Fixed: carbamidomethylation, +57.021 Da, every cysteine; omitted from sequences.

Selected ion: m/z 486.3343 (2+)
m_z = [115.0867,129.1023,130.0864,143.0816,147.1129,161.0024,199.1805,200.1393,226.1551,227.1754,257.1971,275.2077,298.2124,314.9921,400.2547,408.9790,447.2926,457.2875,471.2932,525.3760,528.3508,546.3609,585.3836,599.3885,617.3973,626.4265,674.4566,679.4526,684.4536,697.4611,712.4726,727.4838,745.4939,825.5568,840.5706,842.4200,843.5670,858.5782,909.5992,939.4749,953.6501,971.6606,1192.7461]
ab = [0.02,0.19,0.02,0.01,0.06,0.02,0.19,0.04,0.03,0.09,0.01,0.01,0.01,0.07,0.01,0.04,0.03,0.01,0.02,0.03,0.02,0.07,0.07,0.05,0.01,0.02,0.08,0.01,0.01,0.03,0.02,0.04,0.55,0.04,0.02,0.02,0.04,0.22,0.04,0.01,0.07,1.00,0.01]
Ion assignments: 147.1129 is y1, 275.2077 is y2, 447.2926 is y4, 546.3609 is y5, 674.4566 is y6, 745.4939 is y7, 858.5782 is y8, 227.1754 is b2, 298.2124 is b3, 525.3760 is b5, 626.4265 is b6, 697.4611 is b7, 825.5568 is b8, 129.1023 is y1-H2O, 130.0864 is y1-NH3, 257.1971 is y2-H2O, 528.3508 is y5-H2O, 727.4838 is y7-H2O, 840.5706 is y8-H2O, 679.4526 is b7-H2O, 199.1805 is a2, 971.6606 is precursor, 200.1393 is internal-AK, 400.2547 is internal-AKVT
Peptide call: IIAKVTAKK (99%)
PTMs: none; Chemical formula: C45H86N12O11; Matched intensity: 83%; From protein: MICOS complex subunit MIC27 (APOOL, Q6UXV4); Residues: 159-167; Species: Homo sapiens; Precursor neutral mass: 970.654 Da; Order not fixed by the main ion series: none

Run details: The analysed material came from Homo sapiens. Conditions of this sample: strain: Jurkat; material: cells; health: T-cell acute lymphoblastic leukemia; treatment: lysis with Triton X-100; dose: 0.113% (w/v); detergent concentration: high relative to critical micelle concentration; extract: HLA class I immunoprecipitation (W6/32); fraction: pooled odd fractions. Prep note: protease digestion skipped. MS instrument: Orbitrap Fusion Lumos.